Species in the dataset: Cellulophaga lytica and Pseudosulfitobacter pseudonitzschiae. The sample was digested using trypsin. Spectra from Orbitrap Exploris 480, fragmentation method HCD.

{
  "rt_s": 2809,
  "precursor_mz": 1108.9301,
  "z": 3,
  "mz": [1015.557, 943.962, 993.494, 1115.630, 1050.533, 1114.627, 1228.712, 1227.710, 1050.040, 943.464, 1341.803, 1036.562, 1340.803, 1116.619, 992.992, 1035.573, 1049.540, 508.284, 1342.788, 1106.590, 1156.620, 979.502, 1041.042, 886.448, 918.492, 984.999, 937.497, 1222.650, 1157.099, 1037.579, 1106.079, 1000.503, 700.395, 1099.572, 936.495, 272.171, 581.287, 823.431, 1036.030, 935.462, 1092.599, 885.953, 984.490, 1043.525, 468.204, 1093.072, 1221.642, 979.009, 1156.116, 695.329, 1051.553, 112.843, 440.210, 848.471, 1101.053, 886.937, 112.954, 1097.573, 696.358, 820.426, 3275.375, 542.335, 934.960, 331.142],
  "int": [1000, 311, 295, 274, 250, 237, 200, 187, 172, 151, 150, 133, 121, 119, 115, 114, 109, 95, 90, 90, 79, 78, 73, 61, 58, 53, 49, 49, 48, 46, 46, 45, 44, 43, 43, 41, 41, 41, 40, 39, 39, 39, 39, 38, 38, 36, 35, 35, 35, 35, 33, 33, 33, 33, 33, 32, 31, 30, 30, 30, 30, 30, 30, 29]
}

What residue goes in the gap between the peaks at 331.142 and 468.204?
The difference is 137.062, which corresponds to histidine (H), residue mass 137.059.

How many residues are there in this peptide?
The peptide is 30 residues long.

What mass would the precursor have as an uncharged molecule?
From (m/z − 1.00728) × 3 we get 3323.768 Da.

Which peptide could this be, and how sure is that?
MQAHLNKIVGEGLTYDDVLLVPAFSEVLPR
How sure: 0.99

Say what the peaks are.
1015.557 → y9+
943.962 → b17++ 13C
1115.630 → y10+ 13C
1050.533 → b19++ 13C2
1114.627 → y10+
1228.712 → y11+ 13C
1227.710 → y11+
1050.040 → b19++ 13C
943.464 → b17++
1341.803 → y12+ 13C
1340.803 → y12+
992.992 → b18++
1035.573 → b9+
1049.540 → b19++
508.284 → y9++
1106.590 → b20++ 13C
886.448 → b16++ 13C
918.492 → y8+
984.999 → b18-NH3++ 13C
937.497 → b8+ 13C
1222.650 → b11+ 13C
1106.079 → b20++
700.395 → y6+
936.495 → b8+
272.171 → y2+
581.287 → b5+
823.431 → b7+
935.462 → b17-NH3++ 13C
1092.599 → b10+
885.953 → b16++
984.490 → b18-NH3++
468.204 → b4+
1221.642 → b11+
695.329 → b6+
440.210 → a4+
1097.573 → b20-NH3++
934.960 → b17-NH3++
331.142 → b3+